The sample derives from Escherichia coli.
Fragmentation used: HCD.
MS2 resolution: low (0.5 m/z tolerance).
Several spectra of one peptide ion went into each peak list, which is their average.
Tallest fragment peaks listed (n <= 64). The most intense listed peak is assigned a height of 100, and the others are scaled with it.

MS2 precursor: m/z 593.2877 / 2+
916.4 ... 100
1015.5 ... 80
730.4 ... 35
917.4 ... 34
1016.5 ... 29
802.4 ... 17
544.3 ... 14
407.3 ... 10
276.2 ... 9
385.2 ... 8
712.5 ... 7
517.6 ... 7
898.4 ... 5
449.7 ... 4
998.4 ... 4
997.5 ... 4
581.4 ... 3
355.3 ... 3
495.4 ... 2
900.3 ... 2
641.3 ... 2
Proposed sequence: AVVDAEGHMTR
Assignment confidence: almost certain
Alternatives: none in contention
Modifications: none
Theoretical neutral mass: 1184.5608 Da
Explained intensity: 91%
Bond coverage: 7 of 10
Residues whose order the peaks leave open: A1-V2, E6-G7, T10-R11
Matched peaks:
- y8, 916.4
- y9, 1015.5
- y6, 730.4
- y8 13C, 917.4
- y9 13C, 1016.5
- y4, 544.3
- y3, 407.3
- y2, 276.2
- b4, 385.2
- y6-H2O, 712.5
- y8-H2O, 898.4
- y8-H2O^2, 449.7
- y9-NH3, 998.4
- y9-H2O, 997.5